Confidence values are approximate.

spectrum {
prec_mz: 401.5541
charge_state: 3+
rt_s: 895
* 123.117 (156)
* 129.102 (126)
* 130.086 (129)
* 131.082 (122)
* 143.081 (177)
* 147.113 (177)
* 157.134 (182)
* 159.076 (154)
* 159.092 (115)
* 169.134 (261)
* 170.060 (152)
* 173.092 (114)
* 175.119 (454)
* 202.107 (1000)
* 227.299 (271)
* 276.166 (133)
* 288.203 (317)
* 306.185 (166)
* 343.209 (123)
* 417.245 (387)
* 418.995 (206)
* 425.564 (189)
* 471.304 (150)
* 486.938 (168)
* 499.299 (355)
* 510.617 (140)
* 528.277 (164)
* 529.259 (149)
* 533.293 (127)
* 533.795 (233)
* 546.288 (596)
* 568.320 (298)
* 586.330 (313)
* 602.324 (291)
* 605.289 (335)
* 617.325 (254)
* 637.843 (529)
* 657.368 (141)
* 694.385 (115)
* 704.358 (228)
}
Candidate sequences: {"ARISASAEELR": "99%"}
PTMs: none
Molecular formula: C49H87N17O18
Calculated monoisotopic mass: 1201.6415 Da
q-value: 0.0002
Protein: Apolipoprotein A-IV (APOA4, P06727)
Neutral mass: 1201.640 Da
Order not fixed by the main ion series: A1-A5
Peaks accounted for: y1 = 175.12 | y2 = 288.20 | y3 = 417.25 | a5 = 471.30 | b5 = 499.30 | y4-H2O = 528.28 | y4-NH3 = 529.26 | y4 = 546.29 | b6-H2O = 568.32 | b6 = 586.33 | y5 = 617.33 | b7 = 657.37 | y6 = 704.36

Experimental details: The material is from Homo sapiens. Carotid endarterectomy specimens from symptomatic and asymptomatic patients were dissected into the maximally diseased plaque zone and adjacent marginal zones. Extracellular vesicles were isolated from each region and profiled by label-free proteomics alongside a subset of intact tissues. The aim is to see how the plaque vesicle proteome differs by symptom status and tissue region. Digestion was done with trypsin. The mass spectrometer used was Orbitrap Exploris 480, with HCD as the fragmentation method.